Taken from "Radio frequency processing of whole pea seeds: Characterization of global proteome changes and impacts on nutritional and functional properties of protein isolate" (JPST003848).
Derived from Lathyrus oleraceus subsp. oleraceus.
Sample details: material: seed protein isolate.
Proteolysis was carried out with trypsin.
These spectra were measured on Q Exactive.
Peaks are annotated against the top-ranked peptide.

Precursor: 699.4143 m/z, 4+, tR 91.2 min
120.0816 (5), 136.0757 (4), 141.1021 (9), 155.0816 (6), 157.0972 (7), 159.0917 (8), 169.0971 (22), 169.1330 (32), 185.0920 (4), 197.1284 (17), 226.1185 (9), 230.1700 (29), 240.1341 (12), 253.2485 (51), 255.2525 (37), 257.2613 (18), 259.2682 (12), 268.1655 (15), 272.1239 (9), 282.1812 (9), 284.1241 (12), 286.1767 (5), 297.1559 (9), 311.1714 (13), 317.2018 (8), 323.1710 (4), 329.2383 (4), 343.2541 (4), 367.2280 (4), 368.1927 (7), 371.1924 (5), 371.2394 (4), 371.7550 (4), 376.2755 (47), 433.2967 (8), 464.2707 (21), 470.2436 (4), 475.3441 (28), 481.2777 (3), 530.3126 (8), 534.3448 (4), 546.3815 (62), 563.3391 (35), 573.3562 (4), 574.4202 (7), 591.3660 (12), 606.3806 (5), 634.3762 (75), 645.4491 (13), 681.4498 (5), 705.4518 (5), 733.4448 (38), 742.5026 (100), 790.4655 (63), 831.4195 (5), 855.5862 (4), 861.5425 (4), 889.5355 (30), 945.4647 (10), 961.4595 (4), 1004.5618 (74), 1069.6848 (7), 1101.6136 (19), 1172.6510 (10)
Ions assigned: 376.2755 (y(1)), 475.3441 (y(2)), 546.3815 (y(3)), 645.4491 (y(4)), 742.5026 (y(5)), 371.7550 (y(5)^2), 855.5862 (y(6)), 317.2018 (b(1)), 464.2707 (b(2)), 563.3391 (b(3)), 634.3762 (b(4)), 733.4448 (b(5)), 790.4655 (b(6)), 889.5355 (b(7)), 1004.5618 (b(8)), 1101.6136 (b(9)), 1172.6510 (b(10)), 606.3806 (a(4)), 705.4518 (a(5)), 861.5425 (a(7)), 141.1021 (internal PA-CO), 155.0816 (internal GP), 157.0972 (internal VG), 169.0971 (internal PA), 169.1330 (internal PV-CO), 197.1284 (internal PV), 226.1185 (internal GPA), 240.1341 (internal PAA), 268.1655 (internal PVA), 272.1239 (internal GVD), 282.1812 (internal PAI), 284.1241 (internal DPA), 297.1559 (internal GPAA), 311.1714 (internal GVGP), 371.1924 (internal VGVD), 470.2436 (internal PAIMG), 120.0816 (immonium F), 230.1700 (whole tag)
Suggested sequence: [+229.1629]-SFVAVGVDPAIMGVGPAAAIPVAVK[+229.1629]
Match confidence: firm
Runners-up: none found
Elemental formula: C124[13C]8H218N28[15N]2O33S
Mass error: +1.7 ppm
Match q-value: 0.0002
Protein's organism: Pisum sativum
Order not fixed by the main ion series: I11-A19